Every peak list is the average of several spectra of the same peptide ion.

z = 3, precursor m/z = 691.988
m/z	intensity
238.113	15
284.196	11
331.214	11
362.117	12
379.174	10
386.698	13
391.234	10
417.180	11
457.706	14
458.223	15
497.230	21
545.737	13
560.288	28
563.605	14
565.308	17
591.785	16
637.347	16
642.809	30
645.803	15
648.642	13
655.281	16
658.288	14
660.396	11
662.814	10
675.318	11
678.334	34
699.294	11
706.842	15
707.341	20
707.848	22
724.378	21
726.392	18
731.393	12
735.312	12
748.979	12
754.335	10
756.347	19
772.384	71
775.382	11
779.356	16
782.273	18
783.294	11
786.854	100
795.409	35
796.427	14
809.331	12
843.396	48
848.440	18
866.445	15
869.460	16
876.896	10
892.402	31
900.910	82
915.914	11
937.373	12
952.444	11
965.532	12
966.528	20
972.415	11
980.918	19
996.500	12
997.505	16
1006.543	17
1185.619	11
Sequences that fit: {"LC[+57.0215]DIC[+57.0215]GAFLSVYDNDRR": "confident, 99%"}
Elemental formula: C87H136N26O29S2
Backbone bonds with an ion: 11 of 16
Explained peaks: y2 = 331.214, y4 = 560.288, y5 = 675.318, y10++ = 642.809, y11++ = 678.334, y12++ = 706.842, y13++ = 786.854, y14++ = 843.396, y15++ = 900.910, y16++ = 980.918, b8 = 937.373, y5-NH3 = 658.288, y15-NH3++ = 892.402, y16-NH3++ = 972.415, y12++ iso1 = 707.341, y12++ iso2 = 707.848

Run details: This sample is of Zea mays origin. Fragmented by CID.